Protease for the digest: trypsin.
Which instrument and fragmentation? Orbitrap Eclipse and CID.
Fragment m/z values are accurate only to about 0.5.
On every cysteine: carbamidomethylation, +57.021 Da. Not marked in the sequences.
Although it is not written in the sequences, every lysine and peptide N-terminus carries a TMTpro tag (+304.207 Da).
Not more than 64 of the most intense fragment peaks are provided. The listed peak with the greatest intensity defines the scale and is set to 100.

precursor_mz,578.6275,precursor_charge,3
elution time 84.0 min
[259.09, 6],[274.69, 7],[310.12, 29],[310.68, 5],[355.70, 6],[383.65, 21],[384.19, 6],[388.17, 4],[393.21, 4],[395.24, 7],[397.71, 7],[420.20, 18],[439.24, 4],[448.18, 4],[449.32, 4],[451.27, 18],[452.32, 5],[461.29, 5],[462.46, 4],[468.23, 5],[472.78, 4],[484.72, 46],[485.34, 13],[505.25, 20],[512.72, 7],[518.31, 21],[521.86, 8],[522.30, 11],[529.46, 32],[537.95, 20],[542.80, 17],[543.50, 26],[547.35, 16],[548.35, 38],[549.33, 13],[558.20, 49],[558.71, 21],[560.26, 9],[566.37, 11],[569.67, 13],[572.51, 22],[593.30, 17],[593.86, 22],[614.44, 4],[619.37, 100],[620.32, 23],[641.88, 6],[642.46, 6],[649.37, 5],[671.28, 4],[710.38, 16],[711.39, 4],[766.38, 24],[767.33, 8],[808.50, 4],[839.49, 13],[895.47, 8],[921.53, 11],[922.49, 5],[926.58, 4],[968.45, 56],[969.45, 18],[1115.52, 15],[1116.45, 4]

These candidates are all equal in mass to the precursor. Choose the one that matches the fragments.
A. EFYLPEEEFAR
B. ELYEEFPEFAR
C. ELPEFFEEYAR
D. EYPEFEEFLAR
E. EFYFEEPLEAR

Choice B (ELYEEFPEFAR). b and y ions that find a matching peak: 3 for A, 15 for B, 3 for C, 1 for D and 0 for E.

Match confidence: near certain, 99%
Fragment ions: [(619.37, "y5"), (968.45, "b5"), (558.20, "b6++"), (484.72, "b5++"), (310.12, "y5++"), (766.38, "y6"), (620.32, "y5 isotope"), (383.65, "y6++"), (505.25, "y4-NH3"), (420.20, "b4++"), (969.45, "b5 isotope"), (710.38, "b3"), (547.35, "b2"), (1115.52, "b6"), (839.49, "b4"), (522.30, "y4"), (895.47, "y7"), (767.33, "y6 isotope"), (512.72, "y8++"), (641.88, "y10-H2O++"), (393.21, "y3"), (711.39, "b3 isotope"), (1116.45, "b6 isotope"), (448.18, "y7++"), (671.28, "b8++"), (439.24, "y7-H2O++")]